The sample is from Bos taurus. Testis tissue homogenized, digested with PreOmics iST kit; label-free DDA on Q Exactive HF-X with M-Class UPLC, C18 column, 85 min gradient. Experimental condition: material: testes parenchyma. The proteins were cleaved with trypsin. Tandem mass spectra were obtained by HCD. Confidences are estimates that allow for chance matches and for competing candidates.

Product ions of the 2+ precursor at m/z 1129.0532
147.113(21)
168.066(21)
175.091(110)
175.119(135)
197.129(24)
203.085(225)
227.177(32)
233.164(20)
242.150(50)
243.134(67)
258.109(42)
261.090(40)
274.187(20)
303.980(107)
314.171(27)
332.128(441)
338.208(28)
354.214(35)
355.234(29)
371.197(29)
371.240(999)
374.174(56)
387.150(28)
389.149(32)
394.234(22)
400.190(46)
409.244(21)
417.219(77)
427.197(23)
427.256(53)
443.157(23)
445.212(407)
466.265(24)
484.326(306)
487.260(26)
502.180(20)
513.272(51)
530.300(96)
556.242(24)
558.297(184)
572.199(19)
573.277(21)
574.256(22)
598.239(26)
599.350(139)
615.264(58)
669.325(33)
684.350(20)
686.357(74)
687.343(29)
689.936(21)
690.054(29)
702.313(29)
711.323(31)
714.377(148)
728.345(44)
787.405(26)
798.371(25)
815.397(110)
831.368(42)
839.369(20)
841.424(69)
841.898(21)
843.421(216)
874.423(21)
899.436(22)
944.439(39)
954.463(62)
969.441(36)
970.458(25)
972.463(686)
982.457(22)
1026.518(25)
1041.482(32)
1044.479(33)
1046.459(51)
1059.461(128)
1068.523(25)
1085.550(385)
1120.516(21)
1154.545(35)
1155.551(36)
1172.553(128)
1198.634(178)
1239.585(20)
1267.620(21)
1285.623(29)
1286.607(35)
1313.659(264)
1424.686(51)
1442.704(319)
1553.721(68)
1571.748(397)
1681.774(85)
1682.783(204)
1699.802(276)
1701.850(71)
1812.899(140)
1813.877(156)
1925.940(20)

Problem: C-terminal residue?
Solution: Arginine, R.

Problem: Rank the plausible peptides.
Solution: AMELLQEEDLIEEDDIPVR - high

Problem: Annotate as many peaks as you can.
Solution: 175.119: y1 | 274.187: y2 | 371.240: y3 | 484.326: y4 | 599.350: y5 | 714.377: y6 | 843.421: y7 | 972.463: y8 | 1085.550: y9 | 1198.634: y10 | 1313.659: y11 | 1442.704: y12 | 1571.748: y13 | 1699.802: y14 | 1812.899: y15 | 203.085: b2 | 332.128: b3 | 445.212: b4 | 558.297: b5 | 686.357: b6 | 815.397: b7 | 944.439: b8 | 1059.461: b9 | 1172.553: b10 | 1285.623: b11 | 354.214: y3-NH3 | 954.463: y8-H2O | 1068.523: y9-NH3 | 1424.686: y12-H2O | 1553.721: y13-H2O | 1682.783: y14-NH3 | 841.898: y14-NH3^2 | 427.197: b4-H2O | 669.325: b6-NH3 | 798.371: b7-NH3 | 1154.545: b10-H2O | 1267.620: b11-H2O | 175.091: a2 | 417.219: a4 | 530.300: a5 | 787.405: a7 | 197.129: PV internal | 227.177: LL internal | 242.150: LQ internal | 243.134: EL internal | 258.109: QE internal | 261.090: ME internal | 355.234: LLQ internal | 374.174: MEL internal | 387.150: QEE internal | 487.260: MELL internal | 502.180: QEED internal | 1155.551: b10-H2O M+1